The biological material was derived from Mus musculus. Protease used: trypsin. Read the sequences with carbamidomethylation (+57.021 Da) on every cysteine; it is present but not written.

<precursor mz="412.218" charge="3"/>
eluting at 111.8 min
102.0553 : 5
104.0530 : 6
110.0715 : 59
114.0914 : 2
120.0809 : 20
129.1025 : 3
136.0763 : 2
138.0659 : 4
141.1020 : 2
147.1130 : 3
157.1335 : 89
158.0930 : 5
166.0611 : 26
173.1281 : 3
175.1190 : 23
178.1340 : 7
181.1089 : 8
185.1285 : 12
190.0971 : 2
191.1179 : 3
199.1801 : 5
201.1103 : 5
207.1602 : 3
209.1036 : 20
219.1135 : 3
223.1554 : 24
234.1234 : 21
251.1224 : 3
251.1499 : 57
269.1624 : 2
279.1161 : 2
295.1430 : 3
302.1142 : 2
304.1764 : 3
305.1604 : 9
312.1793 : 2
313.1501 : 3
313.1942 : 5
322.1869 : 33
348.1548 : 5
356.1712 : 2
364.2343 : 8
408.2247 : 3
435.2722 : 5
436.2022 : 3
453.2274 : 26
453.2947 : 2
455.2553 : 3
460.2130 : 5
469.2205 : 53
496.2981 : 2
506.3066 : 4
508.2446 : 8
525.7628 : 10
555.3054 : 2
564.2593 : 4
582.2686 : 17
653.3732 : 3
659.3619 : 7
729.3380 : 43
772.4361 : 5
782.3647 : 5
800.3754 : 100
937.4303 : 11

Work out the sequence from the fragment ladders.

With a charge of 3+, the precursor at m/z 412.218 amounts to 1233.632 Da as a neutral molecule.

In the y series, reading runs from the C-terminus and begins at water plus a proton (19.018):
y1 175.1190: +156.1012 = R
y2 322.1869: +147.0679 = F
y3 453.2274: +131.0405 = M
y4 582.2686: +129.0412 = E
y5 729.3380: +147.0694 = F
y6 800.3754: +71.0374 = A
y7 937.4303: +137.0549 = H
Step from the final y ion to the whole peptide (MH+): 297.21 = an unread stretch

With a proton (1.007) as the starting point, the b ladder from the N-terminus reads:
b2 185.1285: +184.1212 = tentatively A + L/I, order unknown
b4 435.2722: +250.1437 = tentatively H + L/I, order unknown
b5 506.3066: +71.0344 = A
b6 653.3732: +147.0666 = F

Given the precursor mass, the b ion at 185.1285 and the y ion at 937.4303 break bonds that are 113.09 apart: L/I

The steps fix <gap 184.1212>LHAFEMFR, where a mass stands for residues that they leave open. Read L as L or I.

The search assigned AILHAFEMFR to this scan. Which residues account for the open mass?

AI weighs 184.121, for the gap of 184.1212.
The peptide's calculated mass is 1233.633 Da.

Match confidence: 99%
Labelled peaks:
175.1190: y1 +R
322.1869: y2 +F
453.2274: y3 +M
582.2686: y4 +E
729.3380: y5 +F
800.3754: y6 +A
937.4303: y7 +H
469.2205: y7++
313.1501: y7+++
525.7628: y8++ +L
185.1285: b2 +AI
435.2722: b4 +LH
506.3066: b5 +A
653.3732: b6 +F
158.0930: y1-NH3
304.1764: y2-H2O
305.1604: y2-NH3
436.2022: y3-NH3
564.2593: y4-H2O
356.1712: y5-H2O++
782.3647: y6-H2O
460.2130: y7-H2O++
157.1335: a2
181.1089: internal HA-CO
191.1179: internal AF-CO
209.1036: internal HA
219.1135: internal AF
223.1554: internal LH-CO
251.1224: internal MF-CO
251.1499: internal LH
279.1161: internal MF
348.1548: internal AFE
364.2343: internal ILH
102.0553: imm(E)
104.0530: imm(M)
110.0715: imm(H)
120.0809: imm(F)